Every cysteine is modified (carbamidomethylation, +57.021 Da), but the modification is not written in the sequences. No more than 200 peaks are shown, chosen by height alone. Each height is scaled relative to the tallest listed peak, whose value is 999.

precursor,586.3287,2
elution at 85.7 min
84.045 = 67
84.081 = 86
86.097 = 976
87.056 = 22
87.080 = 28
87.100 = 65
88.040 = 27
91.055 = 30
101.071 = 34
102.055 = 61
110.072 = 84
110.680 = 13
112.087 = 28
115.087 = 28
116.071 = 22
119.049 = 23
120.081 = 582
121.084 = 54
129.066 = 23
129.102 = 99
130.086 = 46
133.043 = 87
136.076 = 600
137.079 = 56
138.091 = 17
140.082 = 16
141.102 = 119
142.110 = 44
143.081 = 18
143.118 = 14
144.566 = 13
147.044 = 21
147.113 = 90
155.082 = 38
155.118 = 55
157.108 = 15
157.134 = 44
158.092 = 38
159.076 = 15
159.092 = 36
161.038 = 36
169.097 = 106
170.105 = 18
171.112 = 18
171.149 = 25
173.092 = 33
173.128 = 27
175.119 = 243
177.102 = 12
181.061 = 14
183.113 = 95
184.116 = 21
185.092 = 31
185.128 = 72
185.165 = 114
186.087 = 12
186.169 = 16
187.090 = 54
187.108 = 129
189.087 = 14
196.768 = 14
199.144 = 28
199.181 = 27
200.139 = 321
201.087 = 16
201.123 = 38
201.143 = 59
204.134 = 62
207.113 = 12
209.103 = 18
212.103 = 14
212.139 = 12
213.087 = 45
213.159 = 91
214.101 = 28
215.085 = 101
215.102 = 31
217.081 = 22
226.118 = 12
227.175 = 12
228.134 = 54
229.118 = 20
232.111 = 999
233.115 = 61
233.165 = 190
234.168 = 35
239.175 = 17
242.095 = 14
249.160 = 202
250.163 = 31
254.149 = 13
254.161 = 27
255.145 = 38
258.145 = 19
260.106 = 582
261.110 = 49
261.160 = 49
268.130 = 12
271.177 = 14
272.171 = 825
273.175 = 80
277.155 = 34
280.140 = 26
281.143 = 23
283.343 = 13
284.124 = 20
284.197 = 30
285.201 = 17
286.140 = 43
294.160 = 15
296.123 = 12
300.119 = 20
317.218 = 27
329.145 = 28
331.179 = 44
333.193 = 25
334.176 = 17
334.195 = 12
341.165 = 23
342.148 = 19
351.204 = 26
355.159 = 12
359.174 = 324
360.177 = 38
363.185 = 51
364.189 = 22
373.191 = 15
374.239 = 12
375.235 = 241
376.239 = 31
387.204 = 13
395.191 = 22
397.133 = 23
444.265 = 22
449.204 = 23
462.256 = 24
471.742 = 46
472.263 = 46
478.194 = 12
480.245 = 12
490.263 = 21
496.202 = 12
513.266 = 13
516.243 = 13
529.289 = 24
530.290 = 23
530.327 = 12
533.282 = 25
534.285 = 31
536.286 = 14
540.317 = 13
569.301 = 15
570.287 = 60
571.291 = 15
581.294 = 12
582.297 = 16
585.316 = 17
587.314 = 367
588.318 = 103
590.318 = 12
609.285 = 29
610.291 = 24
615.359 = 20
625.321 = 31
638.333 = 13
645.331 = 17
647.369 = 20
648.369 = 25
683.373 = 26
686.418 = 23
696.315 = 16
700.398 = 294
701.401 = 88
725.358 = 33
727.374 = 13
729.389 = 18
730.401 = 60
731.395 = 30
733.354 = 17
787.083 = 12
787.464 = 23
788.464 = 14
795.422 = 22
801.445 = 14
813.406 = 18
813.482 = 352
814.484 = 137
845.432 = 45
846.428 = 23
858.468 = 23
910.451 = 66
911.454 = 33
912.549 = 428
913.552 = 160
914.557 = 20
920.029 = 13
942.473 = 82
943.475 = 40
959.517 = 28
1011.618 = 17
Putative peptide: CVVILPDSIR 0.99
Modified residues: only the fixed ones | Formula: C51H90N14O15S | Calculated mass: 1170.6431 Da | Bond coverage: 8 of 9 | Source protein: Cystathionine beta-synthase (LOC127378551, A0A8C4F3S7) | Location: 399-408 | Species: Dicentrarchus labrax | Stretches of unproven order: S8-I9
Fragment ions:
86.10: immonium L/I
87.10: immonium L/I+i
88.04: immonium D
112.09: immonium R-NH3
133.04: a1
157.11: y1-H2O
158.09: y1-NH3
171.15: internal VV-CO
173.13: internal SI-CO
175.12: y1
183.11: internal SI-H2O
184.12: internal SI-H2O+i
185.09: internal PD-CO
185.17: internal VI-CO
186.17: internal VI-CO+i
199.14: internal VV
199.18: internal IL-CO
201.12: internal SI
213.09: internal PD
213.16: internal VI
227.18: internal IL
232.11: a2
233.12: a2+i
242.10: b2-H2O
260.11: b2
261.11: b2+i
271.18: y2-NH3
294.16: y5²⁺
300.12: internal PDS
331.18: a3
341.17: b3-H2O
359.17: b3
360.18: b3+i
375.24: y3
376.24: y3+i
444.27: a4
472.26: b4
490.26: y4
569.30: y5-H2O
570.29: y5-NH3
571.29: y5-NH3+i
683.37: y6-NH3
700.40: y6
701.40: y6+i
813.48: y7
814.48: y7+i
912.55: y8
913.55: y8+i
914.56: y8+2i
1011.62: y9
Likely co-fragmented peptide: DVTGAEALLER (2+, m/z 587.31): b2 215.10, y4 530.33, y7 801.45, y8 858.47, y9 959.52

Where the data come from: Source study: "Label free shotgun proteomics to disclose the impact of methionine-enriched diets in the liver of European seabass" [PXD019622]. Taxon: Dicentrarchus labrax. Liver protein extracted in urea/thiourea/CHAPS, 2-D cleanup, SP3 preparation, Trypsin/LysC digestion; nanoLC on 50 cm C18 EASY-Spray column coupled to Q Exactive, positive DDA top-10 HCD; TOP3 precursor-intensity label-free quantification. The sample: material: liver; time: 85 days of feeding. Enzymatic digestion was performed using trypsin. Measurements were performed with Q Exactive as the instrument.